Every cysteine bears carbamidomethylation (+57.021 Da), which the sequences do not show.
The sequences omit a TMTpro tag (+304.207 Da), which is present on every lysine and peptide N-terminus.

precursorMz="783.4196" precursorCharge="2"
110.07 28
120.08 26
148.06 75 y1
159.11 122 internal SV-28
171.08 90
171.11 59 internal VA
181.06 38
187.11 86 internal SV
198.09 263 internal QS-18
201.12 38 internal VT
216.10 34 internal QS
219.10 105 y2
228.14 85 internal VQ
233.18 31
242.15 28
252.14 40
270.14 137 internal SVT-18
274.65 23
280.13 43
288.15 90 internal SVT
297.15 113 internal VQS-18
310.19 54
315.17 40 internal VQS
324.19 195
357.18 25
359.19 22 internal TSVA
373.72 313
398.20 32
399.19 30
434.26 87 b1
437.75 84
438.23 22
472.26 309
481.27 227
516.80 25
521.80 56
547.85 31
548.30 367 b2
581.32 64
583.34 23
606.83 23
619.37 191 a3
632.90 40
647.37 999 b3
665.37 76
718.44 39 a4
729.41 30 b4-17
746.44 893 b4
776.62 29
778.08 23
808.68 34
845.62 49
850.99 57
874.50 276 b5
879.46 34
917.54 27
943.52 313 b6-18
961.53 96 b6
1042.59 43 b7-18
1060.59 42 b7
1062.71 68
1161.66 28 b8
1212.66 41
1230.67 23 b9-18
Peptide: ENVVQSVTSVAE (99%)
Chemical formula: C60[13C]7H113N15[15N]2O25; Calculated monoisotopic mass: 1564.8269 Da; Error: -1.4 ppm; Bond coverage: 10 of 11; Precursor neutral mass: 1564.825 Da; Termini: one end was not made by the enzyme; Order taken from the database: S9-V10

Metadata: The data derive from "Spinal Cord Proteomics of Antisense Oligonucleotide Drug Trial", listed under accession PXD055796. The sample analysed here came from Homo sapiens. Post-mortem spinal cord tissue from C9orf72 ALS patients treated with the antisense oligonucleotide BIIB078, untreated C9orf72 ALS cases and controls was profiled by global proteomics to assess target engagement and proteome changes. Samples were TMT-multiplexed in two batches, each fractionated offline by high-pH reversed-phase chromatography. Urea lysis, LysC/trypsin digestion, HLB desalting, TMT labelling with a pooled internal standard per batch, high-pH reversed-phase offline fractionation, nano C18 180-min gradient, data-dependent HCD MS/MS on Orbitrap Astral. The sample: run type: fraction series; material: spinal cord tissue; extract: high-pH reversed-phase peptide fraction; fraction: 54. The peptides result from digestion with trypsin. Setup: Orbitrap Astral, HCD.